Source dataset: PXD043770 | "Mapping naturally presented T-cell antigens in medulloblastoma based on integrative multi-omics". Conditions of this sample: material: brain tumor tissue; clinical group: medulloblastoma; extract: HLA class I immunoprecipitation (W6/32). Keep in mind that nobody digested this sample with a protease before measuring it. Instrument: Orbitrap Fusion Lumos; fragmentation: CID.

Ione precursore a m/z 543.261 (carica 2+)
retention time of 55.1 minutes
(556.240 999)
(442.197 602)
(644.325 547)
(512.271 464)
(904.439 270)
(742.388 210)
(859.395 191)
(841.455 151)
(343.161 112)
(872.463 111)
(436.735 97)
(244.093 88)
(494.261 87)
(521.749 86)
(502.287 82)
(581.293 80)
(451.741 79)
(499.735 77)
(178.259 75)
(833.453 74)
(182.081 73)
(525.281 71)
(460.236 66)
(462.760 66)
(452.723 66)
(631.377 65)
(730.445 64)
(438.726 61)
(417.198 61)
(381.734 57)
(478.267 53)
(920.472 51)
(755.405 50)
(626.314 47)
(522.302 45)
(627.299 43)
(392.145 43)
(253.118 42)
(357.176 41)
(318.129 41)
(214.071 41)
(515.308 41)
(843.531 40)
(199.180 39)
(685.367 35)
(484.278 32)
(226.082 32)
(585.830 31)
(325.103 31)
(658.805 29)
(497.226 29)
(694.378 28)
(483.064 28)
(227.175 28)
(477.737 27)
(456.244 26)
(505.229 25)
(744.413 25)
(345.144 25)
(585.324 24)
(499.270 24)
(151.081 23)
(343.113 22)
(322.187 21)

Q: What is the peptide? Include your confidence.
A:
1. ITTDVNPYY, very high

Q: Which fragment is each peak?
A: 556.240 y4, 442.197 y3, 644.325 b6, 512.271 b5-H2O, 904.439 b8, 182.081 y1, 417.198 internal-TTDV, 626.314 b6-H2O, 627.299 b6-NH3, 318.129 internal-TTD, 345.144 y2
Likely interfering peptide: DEFIGEKTF/2 at m/z 543.26, with 392.145 b3, 505.229 b4, 581.293 y5, 694.378 y6